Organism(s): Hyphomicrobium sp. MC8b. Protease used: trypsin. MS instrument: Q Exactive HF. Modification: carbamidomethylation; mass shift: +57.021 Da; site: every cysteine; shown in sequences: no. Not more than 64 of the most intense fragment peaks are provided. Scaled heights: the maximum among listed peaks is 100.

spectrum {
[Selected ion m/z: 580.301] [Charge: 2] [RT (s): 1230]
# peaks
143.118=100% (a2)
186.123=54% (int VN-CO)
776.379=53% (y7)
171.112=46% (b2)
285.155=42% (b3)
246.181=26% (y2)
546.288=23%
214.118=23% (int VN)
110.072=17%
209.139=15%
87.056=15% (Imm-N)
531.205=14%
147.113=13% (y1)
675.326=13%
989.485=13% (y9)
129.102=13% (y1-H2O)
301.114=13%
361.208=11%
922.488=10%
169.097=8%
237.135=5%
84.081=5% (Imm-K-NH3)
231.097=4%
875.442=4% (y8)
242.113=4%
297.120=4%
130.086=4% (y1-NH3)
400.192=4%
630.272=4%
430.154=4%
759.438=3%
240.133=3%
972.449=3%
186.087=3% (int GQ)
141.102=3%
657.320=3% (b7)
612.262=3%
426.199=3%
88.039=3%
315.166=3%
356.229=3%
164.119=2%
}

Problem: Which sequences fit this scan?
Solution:
1) AVNVSEGQEVK, probability 0.99

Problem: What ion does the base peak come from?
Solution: The ion a2 gives the peak at m/z 143.118; it corresponds to the first 2 residues (AV), charge 1+, minus CO.